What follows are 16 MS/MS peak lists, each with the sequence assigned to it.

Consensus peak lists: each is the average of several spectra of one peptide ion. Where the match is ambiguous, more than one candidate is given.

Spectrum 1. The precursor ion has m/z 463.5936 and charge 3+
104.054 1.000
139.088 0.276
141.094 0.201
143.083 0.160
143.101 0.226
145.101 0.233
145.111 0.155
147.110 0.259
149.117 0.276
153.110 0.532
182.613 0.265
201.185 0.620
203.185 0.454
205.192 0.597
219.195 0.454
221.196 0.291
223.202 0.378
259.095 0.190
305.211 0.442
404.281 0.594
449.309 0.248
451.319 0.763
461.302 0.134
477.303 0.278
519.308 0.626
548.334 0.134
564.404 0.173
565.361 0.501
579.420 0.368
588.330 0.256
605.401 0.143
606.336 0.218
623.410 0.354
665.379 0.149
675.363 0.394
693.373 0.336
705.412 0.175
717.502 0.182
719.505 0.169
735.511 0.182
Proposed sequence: [iTRAQ8plex]-VDSSMNK[iTRAQ8plex]
Confidence: 99%
Monoisotopic mass: 1387.7591 Da | Matched intensity: 40%
Fragment assignments: {"104.054": "imm(M)", "305.211": "tag ion", "404.281": "b1", "451.319": "y1", "519.308": "b2", "548.334": "y2-NH3", "565.361": "y2", "588.330": "b3-H2O", "606.336": "b3", "665.379": "a4", "675.363": "b4-H2O", "693.373": "b4"}

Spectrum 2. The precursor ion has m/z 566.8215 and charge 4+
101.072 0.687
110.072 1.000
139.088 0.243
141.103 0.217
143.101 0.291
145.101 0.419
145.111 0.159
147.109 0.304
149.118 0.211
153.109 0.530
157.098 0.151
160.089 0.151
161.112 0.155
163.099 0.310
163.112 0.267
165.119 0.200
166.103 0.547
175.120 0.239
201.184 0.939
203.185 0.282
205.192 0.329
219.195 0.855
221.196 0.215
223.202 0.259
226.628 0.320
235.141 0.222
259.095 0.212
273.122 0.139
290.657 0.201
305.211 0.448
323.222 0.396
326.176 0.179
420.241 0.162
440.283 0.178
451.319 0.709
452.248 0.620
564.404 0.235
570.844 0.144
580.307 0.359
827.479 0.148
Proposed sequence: [iTRAQ8plex]-M[Oxidation]QAASGQLQQSHLLK[iTRAQ8plex]
Confidence: 90%
Monoisotopic mass: 2263.2568 Da | Matched intensity: 32%
Fragment assignments: {"101.072": "imm(Q)", "110.072": "imm(H)", "273.122": "int. SGQ", "305.211": "tag ion", "451.319": "y1", "452.248": "b1", "564.404": "y2", "570.844": "y7-NH3++", "580.307": "b2"}

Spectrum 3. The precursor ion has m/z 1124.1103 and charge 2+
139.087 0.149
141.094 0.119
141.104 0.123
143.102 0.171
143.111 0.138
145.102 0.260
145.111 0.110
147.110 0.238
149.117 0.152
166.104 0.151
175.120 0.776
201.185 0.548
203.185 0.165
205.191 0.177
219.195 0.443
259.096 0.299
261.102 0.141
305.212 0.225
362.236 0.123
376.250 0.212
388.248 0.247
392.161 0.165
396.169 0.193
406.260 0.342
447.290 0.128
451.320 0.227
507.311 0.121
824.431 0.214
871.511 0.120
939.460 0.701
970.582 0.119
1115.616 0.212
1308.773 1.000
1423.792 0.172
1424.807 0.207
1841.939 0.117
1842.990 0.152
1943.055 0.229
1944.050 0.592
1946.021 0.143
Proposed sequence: [iTRAQ8plex]-TTTTDDPLQVLQQVLDR
Confidence: 90%
Monoisotopic mass: 2246.2061 Da | Matched intensity: 43%
Fragment assignments: {"175.120": "y1", "305.212": "tag ion", "406.260": "b1", "507.311": "b2", "824.431": "b5", "871.511": "y7", "939.460": "b6", "970.582": "y8", "1115.616": "prec-NH3++", "1308.773": "y11", "1423.792": "y12", "1424.807": "y12 M+1", "1841.939": "y16"}

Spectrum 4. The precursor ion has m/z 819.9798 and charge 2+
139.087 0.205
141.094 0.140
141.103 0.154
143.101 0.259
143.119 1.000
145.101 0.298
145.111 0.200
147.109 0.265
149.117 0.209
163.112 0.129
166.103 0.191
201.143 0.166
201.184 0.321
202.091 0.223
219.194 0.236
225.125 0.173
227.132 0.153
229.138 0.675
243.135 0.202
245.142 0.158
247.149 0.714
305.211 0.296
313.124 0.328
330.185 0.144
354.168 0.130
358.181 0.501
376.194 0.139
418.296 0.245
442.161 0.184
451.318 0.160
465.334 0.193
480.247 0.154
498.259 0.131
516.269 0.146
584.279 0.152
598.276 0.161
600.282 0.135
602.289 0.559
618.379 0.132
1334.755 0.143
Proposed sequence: [iTRAQ8plex]-LAEAQEELK[iTRAQ8plex]
Confidence: 90%
Monoisotopic mass: 1637.9450 Da | Matched intensity: 8%
Fragment assignments: {"305.211": "tag ion", "418.296": "b1", "451.318": "y1", "618.379": "b3"}

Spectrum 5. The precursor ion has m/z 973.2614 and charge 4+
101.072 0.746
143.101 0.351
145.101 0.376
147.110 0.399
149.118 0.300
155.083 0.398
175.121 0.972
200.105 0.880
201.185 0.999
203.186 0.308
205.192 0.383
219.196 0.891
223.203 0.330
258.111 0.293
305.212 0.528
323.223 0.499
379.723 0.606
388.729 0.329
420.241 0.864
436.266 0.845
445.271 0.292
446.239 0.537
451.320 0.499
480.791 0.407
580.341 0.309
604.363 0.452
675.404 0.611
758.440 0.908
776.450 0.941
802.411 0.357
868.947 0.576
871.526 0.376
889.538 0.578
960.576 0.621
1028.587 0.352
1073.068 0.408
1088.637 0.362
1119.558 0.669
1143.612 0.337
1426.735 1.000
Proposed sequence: [iTRAQ8plex]-N[Deamidated]ALATIAQAQEESLGDNK[iTRAQ8plex]PADDLLNLEGVDR
Confidence: 90%
Monoisotopic mass: 3889.0166 Da | Matched intensity: 55%
Fragment assignments: {"101.072": "imm(Q)", "175.121": "y1", "200.105": "int. AQ", "258.111": "int. QE", "305.212": "tag ion", "420.241": "b1", "446.239": "y4", "604.363": "b3", "675.404": "b4", "758.440": "b5-H2O", "776.450": "b5", "802.411": "y7", "871.526": "b6-H2O", "889.538": "b6", "960.576": "b7", "1028.587": "y9", "1073.068": "y17++", "1088.637": "b8", "1143.612": "y10", "1426.735": "y13"}

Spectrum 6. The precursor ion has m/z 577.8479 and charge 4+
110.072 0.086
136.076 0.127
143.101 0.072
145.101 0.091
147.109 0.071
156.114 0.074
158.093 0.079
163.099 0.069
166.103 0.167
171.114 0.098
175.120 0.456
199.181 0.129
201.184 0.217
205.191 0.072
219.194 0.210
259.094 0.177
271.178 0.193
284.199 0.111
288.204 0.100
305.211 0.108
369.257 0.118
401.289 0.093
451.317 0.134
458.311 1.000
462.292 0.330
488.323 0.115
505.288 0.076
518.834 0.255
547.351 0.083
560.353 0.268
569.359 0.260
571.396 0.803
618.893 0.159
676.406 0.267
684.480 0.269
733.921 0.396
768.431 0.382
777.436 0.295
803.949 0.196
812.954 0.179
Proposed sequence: [iTRAQ8plex]-K[iTRAQ8plex]GELTVDDSAIIGIIR
Confidence: 99%
Monoisotopic mass: 2307.3623 Da | Matched intensity: 77%
Fragment assignments: {"158.093": "y1-NH3", "171.114": "int. IG", "175.120": "y1", "271.178": "y2-NH3", "284.199": "int. IIG", "288.204": "y2", "305.211": "tag ion", "369.257": "b1++", "401.289": "y3", "458.311": "y4", "462.292": "b3++", "518.834": "b4++", "560.353": "b5-H2O++", "569.359": "b5++", "571.396": "y5", "618.893": "b6++", "676.406": "b7++", "684.480": "y6", "733.921": "b8++", "768.431": "b9-H2O++", "777.436": "b9++", "803.949": "b10-H2O++", "812.954": "b10++"}

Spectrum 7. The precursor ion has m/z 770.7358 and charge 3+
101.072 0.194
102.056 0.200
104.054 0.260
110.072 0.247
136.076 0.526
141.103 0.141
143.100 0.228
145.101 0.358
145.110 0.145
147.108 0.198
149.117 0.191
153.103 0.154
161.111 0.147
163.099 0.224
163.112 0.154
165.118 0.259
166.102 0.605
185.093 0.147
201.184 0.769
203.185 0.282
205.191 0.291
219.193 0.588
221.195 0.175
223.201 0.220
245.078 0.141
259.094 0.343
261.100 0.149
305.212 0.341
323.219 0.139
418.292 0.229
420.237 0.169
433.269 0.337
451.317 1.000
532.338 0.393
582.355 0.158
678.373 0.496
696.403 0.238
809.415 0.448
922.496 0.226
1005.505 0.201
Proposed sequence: [iTRAQ8plex]-NSTAMLTTFN[Deamidated]EVNMK[iTRAQ8plex]
Confidence: 90%
Monoisotopic mass: 2309.1857 Da | Matched intensity: 29%
Fragment assignments: {"102.056": "imm(E)", "104.054": "imm(M)", "305.212": "tag ion", "451.317": "y1", "582.355": "y2", "678.373": "b4", "696.403": "y3", "809.415": "b5", "922.496": "b6"}

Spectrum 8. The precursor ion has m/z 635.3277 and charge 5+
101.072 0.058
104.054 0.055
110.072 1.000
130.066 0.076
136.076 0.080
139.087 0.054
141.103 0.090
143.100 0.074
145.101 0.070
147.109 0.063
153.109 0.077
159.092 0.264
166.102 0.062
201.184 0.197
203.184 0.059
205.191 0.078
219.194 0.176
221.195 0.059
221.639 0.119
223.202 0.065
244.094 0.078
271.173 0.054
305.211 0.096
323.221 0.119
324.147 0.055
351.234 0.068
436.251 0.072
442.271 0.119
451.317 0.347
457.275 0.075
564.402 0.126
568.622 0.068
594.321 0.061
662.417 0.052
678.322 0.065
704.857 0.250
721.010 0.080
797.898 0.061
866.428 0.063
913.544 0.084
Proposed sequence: [iTRAQ8plex]-MTGVTVDREDWHWDQVPDHLK[iTRAQ8plex]
Confidence: 99%
Monoisotopic mass: 3171.6021 Da | Matched intensity: 62%
Fragment assignments: {"101.072": "imm(Q)", "104.054": "imm(M)", "110.072": "imm(H)", "159.092": "imm(W)", "244.094": "int. DQ", "305.211": "tag ion", "324.147": "int. WH", "351.234": "y3++", "436.251": "b1", "451.317": "y1", "457.275": "y5++", "564.402": "y2", "594.321": "b3", "678.322": "b14+++", "704.857": "b10++", "721.010": "b15+++", "797.898": "b11++", "866.428": "b12++", "913.544": "y5"}

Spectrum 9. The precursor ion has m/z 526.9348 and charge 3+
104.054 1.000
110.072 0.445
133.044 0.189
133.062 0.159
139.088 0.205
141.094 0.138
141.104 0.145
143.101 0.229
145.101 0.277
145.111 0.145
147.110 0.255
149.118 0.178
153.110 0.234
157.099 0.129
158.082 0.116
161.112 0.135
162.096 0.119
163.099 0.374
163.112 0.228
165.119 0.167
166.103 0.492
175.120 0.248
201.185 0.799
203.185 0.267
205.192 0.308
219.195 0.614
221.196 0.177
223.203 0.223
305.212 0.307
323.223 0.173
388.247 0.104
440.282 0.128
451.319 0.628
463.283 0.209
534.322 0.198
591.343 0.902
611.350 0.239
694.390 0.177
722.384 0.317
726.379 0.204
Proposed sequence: [iTRAQ8plex]-TGAGMMDC[Carbamidomethyl]K[iTRAQ8plex]
Confidence: 99%
Monoisotopic mass: 1577.7825 Da | Matched intensity: 38%
Fragment assignments: {"104.054": "imm(M)", "133.044": "imm(C(cam))", "305.212": "tag ion", "451.319": "y1", "463.283": "b2", "534.322": "b3", "591.343": "b4", "611.350": "y2", "694.390": "a5", "722.384": "b5", "726.379": "y3"}

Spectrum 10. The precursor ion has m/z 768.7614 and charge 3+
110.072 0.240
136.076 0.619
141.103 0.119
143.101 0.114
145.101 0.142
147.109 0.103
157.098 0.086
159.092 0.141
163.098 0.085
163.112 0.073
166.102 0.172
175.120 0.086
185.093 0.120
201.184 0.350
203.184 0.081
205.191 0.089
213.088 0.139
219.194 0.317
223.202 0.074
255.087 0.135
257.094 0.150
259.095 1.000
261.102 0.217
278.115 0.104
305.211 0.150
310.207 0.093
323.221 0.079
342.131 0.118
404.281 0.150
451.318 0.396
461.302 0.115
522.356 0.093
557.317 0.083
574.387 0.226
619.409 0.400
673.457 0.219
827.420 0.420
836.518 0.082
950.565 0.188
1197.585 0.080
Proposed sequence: [iTRAQ8plex]-VGIVYNYAN[Deamidated]ASDLPAK[iTRAQ8plex]
Confidence: 99%
Monoisotopic mass: 2303.2623 Da | Matched intensity: 36%
Fragment assignments: {"136.076": "imm(Y)", "305.211": "tag ion", "310.207": "y3++", "404.281": "b1", "451.318": "y1", "461.302": "b2", "522.356": "y2", "574.387": "b3", "619.409": "y3", "673.457": "b4", "836.518": "b5", "950.565": "b6"}

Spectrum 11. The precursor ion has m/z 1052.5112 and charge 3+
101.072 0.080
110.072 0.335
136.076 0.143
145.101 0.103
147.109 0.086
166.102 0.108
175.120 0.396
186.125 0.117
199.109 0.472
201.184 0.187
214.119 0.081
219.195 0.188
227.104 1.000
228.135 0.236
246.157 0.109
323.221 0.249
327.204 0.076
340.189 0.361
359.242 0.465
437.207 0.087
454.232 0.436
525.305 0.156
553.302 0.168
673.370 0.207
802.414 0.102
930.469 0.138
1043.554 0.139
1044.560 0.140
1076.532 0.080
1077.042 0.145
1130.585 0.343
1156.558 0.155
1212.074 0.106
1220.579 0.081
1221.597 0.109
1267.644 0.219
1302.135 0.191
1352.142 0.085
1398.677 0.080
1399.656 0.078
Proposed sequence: [iTRAQ8plex]-PELNVYQC[Carbamidomethyl]GTYQMHSLQEAQDIAR
Confidence: 90%
Monoisotopic mass: 3154.5119 Da | Matched intensity: 37%
Fragment assignments: {"101.072": "imm(Q)", "110.072": "imm(H)", "136.076": "imm(Y)", "175.120": "y1", "246.157": "y2", "327.204": "int. LNV", "359.242": "y3", "673.370": "y6", "802.414": "y7", "930.469": "y8", "1043.554": "y9", "1044.560": "y9 M+1", "1130.585": "y10", "1267.644": "y11", "1398.677": "y12"}

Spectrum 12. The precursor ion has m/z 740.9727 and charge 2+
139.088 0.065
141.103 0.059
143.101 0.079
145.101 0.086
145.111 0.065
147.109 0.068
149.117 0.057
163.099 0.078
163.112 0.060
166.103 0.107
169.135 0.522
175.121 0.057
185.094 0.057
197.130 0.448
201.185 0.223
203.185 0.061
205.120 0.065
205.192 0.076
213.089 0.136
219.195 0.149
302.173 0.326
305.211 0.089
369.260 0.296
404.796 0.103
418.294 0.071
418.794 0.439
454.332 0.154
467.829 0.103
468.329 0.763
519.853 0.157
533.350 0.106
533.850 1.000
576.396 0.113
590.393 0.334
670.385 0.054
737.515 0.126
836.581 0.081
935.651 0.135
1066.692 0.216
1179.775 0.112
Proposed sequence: [iTRAQ8plex]-K[iTRAQ8plex]VVMIPVS
Confidence: 99%
Monoisotopic mass: 1479.9308 Da | Matched intensity: 34%
Fragment assignments: {"205.120": "y2", "302.173": "y3", "305.211": "tag ion", "533.850": "b4++", "590.393": "b5++", "737.515": "b1", "836.581": "b2", "935.651": "b3", "1066.692": "b4", "1179.775": "b5"}

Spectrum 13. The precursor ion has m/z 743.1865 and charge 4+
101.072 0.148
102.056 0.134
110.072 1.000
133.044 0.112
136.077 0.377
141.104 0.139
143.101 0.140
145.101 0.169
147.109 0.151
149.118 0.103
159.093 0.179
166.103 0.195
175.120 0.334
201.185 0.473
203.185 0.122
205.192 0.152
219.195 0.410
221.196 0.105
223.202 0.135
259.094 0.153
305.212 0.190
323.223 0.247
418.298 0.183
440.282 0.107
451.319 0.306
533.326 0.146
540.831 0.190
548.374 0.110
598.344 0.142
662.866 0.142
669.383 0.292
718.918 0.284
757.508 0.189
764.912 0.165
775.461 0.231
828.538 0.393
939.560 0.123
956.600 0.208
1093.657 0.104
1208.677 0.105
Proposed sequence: [iTRAQ8plex]-LDK[iTRAQ8plex]N[Deamidated]DAAVLLVDHQAGLLSLVR
Confidence: 99%
Monoisotopic mass: 2968.7171 Da | Matched intensity: 50%
Fragment assignments: {"101.072": "imm(Q)", "110.072": "imm(H)", "175.120": "y1", "305.212": "tag ion", "418.298": "b1", "533.326": "b2", "540.831": "b4++", "598.344": "b5++", "669.383": "b7++", "718.918": "b8++", "757.508": "y7", "775.461": "b9++", "828.538": "y8", "939.560": "y9-NH3", "956.600": "y9", "1093.657": "y10", "1208.677": "y11"}

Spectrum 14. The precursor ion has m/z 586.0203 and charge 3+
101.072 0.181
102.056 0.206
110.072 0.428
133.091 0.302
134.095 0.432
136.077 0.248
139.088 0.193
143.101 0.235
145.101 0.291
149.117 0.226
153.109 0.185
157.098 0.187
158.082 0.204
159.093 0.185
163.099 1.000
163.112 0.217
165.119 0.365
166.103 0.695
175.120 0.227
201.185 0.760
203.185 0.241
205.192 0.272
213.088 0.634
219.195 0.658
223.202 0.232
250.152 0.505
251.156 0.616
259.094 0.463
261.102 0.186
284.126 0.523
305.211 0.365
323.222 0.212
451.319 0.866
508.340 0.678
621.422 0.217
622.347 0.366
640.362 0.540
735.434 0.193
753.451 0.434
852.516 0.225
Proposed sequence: [iTRAQ8plex]-TFSIVPN[Deamidated]ALGK[iTRAQ8plex]
Confidence: 99%
Monoisotopic mass: 1755.0392 Da | Matched intensity: 29%
Fragment assignments: {"284.126": "int. PN[Deamidated]A", "305.211": "tag ion", "451.319": "y1", "508.340": "y2", "621.422": "y3", "622.347": "b3-H2O", "640.362": "b3", "735.434": "b4-H2O", "753.451": "b4", "852.516": "b5"}

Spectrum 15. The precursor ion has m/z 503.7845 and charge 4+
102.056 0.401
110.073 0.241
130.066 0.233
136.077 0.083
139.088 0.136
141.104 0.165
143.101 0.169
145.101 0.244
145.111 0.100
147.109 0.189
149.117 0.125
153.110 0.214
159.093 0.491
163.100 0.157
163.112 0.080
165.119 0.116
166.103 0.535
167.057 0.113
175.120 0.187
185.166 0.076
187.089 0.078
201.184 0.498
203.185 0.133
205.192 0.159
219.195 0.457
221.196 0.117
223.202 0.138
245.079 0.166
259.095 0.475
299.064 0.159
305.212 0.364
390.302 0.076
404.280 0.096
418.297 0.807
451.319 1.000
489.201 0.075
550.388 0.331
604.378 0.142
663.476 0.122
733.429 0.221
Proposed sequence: [iTRAQ8plex]-IWEEGSDEVLVK[iTRAQ8plex]
Confidence: 99%
Monoisotopic mass: 2011.1087 Da | Matched intensity: 41%
Fragment assignments: {"102.056": "imm(E)", "159.093": "imm(W)", "305.212": "tag ion", "390.302": "a1", "418.297": "b1", "451.319": "y1", "550.388": "y2", "604.378": "b2", "663.476": "y3", "733.429": "b3"}

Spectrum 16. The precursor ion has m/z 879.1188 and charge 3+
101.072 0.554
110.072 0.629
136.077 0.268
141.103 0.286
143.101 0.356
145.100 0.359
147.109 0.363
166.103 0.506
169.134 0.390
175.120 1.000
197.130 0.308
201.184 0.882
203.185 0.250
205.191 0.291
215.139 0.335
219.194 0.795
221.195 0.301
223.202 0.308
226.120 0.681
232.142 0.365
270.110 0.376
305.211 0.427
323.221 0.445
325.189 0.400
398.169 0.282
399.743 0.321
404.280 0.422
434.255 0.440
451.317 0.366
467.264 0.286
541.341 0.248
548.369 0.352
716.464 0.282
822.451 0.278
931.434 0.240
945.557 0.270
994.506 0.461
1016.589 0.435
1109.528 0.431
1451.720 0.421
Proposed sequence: [iTRAQ8plex]-VHSIGFAPGDQLDGDYVNAVTR
Confidence: 90%
Monoisotopic mass: 2634.3345 Da | Matched intensity: 43%
Fragment assignments: {"101.072": "imm(Q)", "110.072": "imm(H)", "136.077": "imm(Y)", "175.120": "y1", "226.120": "int. APG", "270.110": "int. PGD", "305.211": "tag ion", "398.169": "int. PGDQ", "399.743": "b5++", "404.280": "b1", "541.341": "b2", "822.451": "y7", "945.557": "b6", "994.506": "y9", "1016.589": "b7", "1109.528": "y10"}

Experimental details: Taxonomy: Escherichia coli. Precursor fragmentation: HCD.